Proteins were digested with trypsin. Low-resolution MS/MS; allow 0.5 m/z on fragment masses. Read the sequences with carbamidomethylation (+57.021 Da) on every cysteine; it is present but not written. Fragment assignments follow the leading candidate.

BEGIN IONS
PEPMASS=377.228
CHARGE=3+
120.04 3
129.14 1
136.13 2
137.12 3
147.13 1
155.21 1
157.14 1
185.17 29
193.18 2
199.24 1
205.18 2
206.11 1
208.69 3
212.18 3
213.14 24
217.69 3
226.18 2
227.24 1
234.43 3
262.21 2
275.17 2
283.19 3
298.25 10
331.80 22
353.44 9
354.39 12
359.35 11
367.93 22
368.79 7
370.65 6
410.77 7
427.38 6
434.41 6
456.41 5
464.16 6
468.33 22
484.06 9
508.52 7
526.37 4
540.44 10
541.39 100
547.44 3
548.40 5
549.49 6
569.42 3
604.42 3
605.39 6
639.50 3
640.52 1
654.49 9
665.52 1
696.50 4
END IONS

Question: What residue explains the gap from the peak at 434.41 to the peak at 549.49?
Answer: The two peaks differ by 115.08; this matches aspartate (D), residue mass 115.03.

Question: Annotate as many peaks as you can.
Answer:
y1: 185.17
y4++: 275.17
y2: 298.25
y5++: 331.80
b3: 353.44
y3: 434.41
b4: 468.33
y4: 549.49
b6: 696.50

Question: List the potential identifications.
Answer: R[Label:13C(6)15N(4)]SVDLDK[Label:13C(6)15N(2)]IR[Label:13C(6)15N(4)] (confidence 99%)

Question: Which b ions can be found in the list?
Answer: b3, b4 and b6.

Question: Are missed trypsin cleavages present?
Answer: No site was missed.

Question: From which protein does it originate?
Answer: Uncharacterized protein (NWMN_0946, A0A0H3KC30), residues 266 to 274.